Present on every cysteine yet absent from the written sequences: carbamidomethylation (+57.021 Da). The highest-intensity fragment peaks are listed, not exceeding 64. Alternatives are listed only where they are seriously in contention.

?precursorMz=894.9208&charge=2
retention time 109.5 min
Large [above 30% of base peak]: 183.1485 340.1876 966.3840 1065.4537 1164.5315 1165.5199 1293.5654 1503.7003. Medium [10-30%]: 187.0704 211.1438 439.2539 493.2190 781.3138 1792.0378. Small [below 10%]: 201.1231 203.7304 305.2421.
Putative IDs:
1. GEVPIEVVANQCGTCR, 0.99
PTMs: only the fixed ones; Chemical formula: C72H121N23O26S2; Calculated mass: 1787.8295 Da; Precursor error: -1.3 ppm; Intensity explained: 87%; Order taken from the database: G1-E2, P4-I5, A9-N10, Q11-C12, G13-R16
Marked peaks: int. PI-28 = 183.15; b2 = 187.07; int. PI = 211.14; int. PIE = 340.19; int. EVPI = 439.25; y4 = 493.22; y6 = 781.31; y8 = 966.38; y9 = 1065.45; y10 = 1164.53; y11 = 1293.57; y13 = 1503.70

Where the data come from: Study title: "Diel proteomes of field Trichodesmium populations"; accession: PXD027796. Proteins were cut into peptides with trypsin. Instrument used: Q Exactive HF.